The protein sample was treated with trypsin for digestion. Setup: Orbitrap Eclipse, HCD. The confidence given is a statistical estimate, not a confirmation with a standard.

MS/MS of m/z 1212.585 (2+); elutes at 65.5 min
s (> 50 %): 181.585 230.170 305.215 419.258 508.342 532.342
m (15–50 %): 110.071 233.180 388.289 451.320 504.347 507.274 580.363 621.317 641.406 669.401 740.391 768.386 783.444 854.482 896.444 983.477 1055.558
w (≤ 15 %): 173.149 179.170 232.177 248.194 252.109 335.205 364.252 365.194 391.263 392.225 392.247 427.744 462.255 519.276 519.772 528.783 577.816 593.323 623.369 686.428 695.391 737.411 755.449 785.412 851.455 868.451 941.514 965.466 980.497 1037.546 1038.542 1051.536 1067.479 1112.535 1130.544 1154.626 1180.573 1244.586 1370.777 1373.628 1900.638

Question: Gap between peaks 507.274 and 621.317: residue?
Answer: The residue matching the gap of 114.043 is asparagine (N), residue mass 114.043.

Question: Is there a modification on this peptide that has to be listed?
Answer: Yes. Mods: a TMTpro tag on the N-terminus and a TMTpro tag on K16.

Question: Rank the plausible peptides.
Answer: (+304.21)-SDNFQSFNEAENNDGK(+304.21) (99%)

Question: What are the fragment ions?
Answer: cleaved tag (305.215), a(1) (364.252), b(1) (392.247), y(1) (451.320), b(2) (507.274), y(2) (508.342), a(3) (593.323), b(3) (621.317), y(3) (623.369), y(4) (737.411), a(4) (740.391), b(4) (768.386), y(5) (851.455), a(5) (868.451), b(5) (896.444), b(6)-18 (965.466), y(6) (980.497), b(6) (983.477), y(7) (1051.536), b(7)-18 (1112.535), b(7) (1130.544), y(8) (1180.573), b(8) (1244.586), b(9) (1373.628)

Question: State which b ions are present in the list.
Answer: b1, b2, b3, b4, b5, b6, b7, b8 and b9.